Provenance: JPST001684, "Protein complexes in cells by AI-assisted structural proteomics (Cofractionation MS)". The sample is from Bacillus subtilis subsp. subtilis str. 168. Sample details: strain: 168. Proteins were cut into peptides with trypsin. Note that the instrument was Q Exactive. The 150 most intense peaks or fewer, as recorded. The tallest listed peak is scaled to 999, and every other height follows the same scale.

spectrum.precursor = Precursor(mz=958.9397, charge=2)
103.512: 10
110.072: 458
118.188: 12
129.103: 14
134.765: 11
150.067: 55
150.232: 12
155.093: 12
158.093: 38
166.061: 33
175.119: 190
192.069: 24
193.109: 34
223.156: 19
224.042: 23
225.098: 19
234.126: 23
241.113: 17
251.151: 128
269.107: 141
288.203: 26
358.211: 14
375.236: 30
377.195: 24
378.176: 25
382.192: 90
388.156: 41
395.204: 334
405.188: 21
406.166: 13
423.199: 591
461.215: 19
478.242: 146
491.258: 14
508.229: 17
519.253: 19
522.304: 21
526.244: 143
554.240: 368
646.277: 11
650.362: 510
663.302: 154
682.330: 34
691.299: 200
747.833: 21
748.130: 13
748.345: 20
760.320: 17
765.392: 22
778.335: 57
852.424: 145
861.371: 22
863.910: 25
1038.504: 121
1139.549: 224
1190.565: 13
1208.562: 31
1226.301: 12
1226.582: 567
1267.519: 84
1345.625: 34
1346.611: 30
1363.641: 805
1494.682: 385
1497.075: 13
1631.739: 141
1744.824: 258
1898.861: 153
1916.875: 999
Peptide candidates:
* GDLHMHSTWSDGAFSIR: 99%
PTMs: none; Calculated mass: 1915.8635 Da; Error: +0.7 ppm; Share of listed intensity explained: 90%; Backbone bonds with an ion: 14 of 16; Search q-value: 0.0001; Species: Bacillus subtilis; Observed mass: 1915.865 Da; Order not fixed by the main ion series: G1-D2, G12-A13
Ions assigned:
imm H	110.07
y1-NH3	158.09
y1	175.12
LH-CO internal	223.16
HS internal	225.10
HM-CO internal	241.11
LH internal	251.15
HM internal	269.11
y2	288.20
y3-NH3	358.21
y3	375.24
LHM internal	382.19
a4	395.20
b4-H2O	405.19
HMH internal	406.17
b4	423.20
LHMH internal	519.25
y4	522.30
a5	526.24
b5	554.24
y6	650.36
a6	663.30
y12^2+	682.33
b6	691.30
b7-H2O	760.32
y7	765.39
b7	778.34
y8	852.42
b8-H2O	861.37
y15-H2O^2+	863.91
y9	1038.50
y10	1139.55
y11-H2O	1208.56
y11	1226.58
b11	1267.52
y12-H2O	1345.63
y12-NH3	1346.61
y12	1363.64
y13	1494.68
y14	1631.74
y15	1744.82
parent	1916.88